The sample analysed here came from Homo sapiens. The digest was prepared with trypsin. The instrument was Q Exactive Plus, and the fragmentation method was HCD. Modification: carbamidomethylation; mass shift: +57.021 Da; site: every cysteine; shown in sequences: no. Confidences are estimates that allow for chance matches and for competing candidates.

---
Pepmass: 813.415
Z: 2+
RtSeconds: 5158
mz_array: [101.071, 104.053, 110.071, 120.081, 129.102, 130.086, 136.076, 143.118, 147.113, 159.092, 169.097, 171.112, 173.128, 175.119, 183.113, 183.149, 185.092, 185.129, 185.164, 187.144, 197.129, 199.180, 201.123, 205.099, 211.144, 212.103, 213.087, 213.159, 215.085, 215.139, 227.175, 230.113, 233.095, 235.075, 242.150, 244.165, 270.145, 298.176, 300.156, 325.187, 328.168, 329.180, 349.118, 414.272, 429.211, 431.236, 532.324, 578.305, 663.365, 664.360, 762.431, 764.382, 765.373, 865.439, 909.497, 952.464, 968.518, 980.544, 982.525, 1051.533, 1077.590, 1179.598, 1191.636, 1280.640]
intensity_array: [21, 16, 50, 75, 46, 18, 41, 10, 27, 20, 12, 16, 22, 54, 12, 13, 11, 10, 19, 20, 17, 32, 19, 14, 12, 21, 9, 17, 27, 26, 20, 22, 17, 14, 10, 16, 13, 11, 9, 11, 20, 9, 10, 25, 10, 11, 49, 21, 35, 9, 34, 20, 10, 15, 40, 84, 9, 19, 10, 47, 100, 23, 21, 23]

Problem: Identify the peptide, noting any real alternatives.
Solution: MTLTQVSTWFANAR
Confidence in the match: 99%

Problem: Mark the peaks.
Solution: 101.07 Q immonium; 104.05 M immonium; 120.08 F immonium; 159.09 W immonium; 175.12 y1; 205.10 a2; 215.09 b2-H2O; 233.10 b2; 328.17 b3-H2O; 329.18 int. TQV; 431.24 y4; 578.31 y5; 764.38 y6; 865.44 y7; 952.46 y8; 1051.53 y9; 1179.60 y10; 1280.64 y11
Probably co-isolated: LSSM(ox)NPAFVMPFLR/2 at m/z 813.41, with 201.12 b2; 532.32 y4; 663.37 y5; 762.43 y6; 909.50 y7; 980.54 y8; 1077.59 y9; 1191.64 y10